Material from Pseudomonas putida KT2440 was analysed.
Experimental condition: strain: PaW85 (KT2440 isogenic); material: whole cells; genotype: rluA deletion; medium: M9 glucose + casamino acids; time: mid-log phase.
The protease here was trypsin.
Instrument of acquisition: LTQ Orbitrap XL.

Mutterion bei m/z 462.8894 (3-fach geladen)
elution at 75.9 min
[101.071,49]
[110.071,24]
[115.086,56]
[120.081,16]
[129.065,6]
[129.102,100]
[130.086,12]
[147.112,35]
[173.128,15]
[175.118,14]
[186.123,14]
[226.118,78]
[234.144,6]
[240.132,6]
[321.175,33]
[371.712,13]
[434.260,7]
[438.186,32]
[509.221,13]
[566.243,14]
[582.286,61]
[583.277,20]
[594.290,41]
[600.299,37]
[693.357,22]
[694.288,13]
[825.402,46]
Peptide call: HWNAGQVC[Carbamidomethyl]ISSK (99%)
Modifications: carbamidomethylation on C8
Formula: C59H91N19O18S
Calculated monoisotopic mass: 1385.6510 Da
Error: -3.3 ppm
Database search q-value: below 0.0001
Source protein: NAD+-dependent succinate semialdehyde dehydrogenase (sad-I, Q88K05)
Residues: 258-269
Identified fragments: 147.11 = y(1) +K | 234.14 = y(2) +S | 321.18 = y(3) +S | 434.26 = y(4) +I | 594.29 = y(5) +C[Carbamidomethyl] | 693.36 = y(6) +V | 438.19 = b(3) +HWN | 509.22 = b(4) +A | 566.24 = b(5) +G | 129.10 = y(1)-H2O | 130.09 = y(1)-NH3 | 101.07 = immonium Q | 110.07 = immonium H